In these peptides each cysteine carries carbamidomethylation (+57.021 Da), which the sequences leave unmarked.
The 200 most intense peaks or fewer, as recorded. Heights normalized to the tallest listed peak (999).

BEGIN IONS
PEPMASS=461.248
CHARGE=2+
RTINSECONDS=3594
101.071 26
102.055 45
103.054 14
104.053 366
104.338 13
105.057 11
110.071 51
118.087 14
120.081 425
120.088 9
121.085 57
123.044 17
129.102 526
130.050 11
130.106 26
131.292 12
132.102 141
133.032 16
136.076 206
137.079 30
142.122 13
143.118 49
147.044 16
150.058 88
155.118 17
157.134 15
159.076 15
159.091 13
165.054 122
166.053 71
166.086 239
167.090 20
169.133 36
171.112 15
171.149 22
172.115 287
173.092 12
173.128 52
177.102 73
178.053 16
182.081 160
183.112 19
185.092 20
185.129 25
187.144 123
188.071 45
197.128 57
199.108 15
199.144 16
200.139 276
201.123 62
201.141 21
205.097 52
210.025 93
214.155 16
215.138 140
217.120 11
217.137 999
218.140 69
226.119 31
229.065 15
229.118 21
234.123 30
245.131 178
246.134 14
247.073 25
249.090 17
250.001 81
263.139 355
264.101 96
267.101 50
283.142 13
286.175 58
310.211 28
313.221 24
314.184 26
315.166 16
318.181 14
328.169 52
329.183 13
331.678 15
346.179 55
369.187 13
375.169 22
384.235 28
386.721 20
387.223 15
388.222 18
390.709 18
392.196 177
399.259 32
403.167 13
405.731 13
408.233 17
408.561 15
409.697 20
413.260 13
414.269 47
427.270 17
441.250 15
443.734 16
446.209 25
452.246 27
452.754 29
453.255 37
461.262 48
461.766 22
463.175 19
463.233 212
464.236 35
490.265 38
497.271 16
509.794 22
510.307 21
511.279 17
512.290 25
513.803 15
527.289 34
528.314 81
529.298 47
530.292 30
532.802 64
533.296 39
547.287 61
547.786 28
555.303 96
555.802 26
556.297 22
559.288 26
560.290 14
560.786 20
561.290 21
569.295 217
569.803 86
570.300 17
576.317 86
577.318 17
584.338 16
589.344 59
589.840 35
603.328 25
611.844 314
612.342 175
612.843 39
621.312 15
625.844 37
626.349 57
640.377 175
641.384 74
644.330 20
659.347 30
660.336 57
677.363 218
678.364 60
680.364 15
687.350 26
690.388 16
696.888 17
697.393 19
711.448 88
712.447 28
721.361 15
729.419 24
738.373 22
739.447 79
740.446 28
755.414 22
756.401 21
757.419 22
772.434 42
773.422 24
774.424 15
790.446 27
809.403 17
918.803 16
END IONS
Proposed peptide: MLTLAKNM, probability 99%
PTMs: none
Intensity explained: 33%
Protein: 2',3'-cyclic-nucleotide 3'-phosphodiesterase (CNP, P09543)
Residues: 381-388
Organism: Homo sapiens
Specificity: one end was not made by the enzyme
Order not fixed by the main ion series: none
Peak annotations: imm M at 104.053, imm M isotope at 105.057, y1 at 150.058, a2 at 217.137, a2 isotope at 218.140, b2 at 245.131, b2 isotope at 246.134, y2-NH3 at 247.073, y2 at 264.101, int(TLA) at 286.175, int(LAK) at 313.221, int(AKN) at 314.184, a3 at 318.181, b3-H2O at 328.169, b3 at 346.179, y3-NH3 at 375.169, b7++ at 386.721, b7++ isotope at 387.223, y3 at 392.196, int(LTLA) at 399.259, int(TLAK) at 414.269, b4-H2O at 441.250, y4-NH3 at 446.209, parent-H2O++ at 452.246, y4 at 463.233, y4 isotope at 464.236, b5-H2O at 512.290, y5-NH3 at 559.288, y5-NH3 isotope at 560.290, y5 at 576.317, y5 isotope at 577.318, b6-H2O at 640.377, b6-H2O isotope at 641.384, y6-H2O at 659.347, y6-NH3 at 660.336, y6 at 677.363, y6 isotope at 678.364, b7-NH3 at 755.414, b7 at 772.434, y7-NH3 at 773.422, y7-NH3 isotope at 774.424, y7 at 790.446

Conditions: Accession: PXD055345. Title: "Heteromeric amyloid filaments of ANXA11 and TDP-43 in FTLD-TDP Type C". Taxon: Homo sapiens. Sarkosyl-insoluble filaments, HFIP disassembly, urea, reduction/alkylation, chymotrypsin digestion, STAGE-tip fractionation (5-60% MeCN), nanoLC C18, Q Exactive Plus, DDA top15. Sample conditions: material: prefrontal cortex, sarkosyl-insoluble filament extract; clinical group: FTLD-TDP type C; extract: sarkosyl-insoluble, chymotrypsin digest; fraction: 2. The proteins had been digested by chymotrypsin. Instrument: Q Exactive Plus (fragmentation by HCD).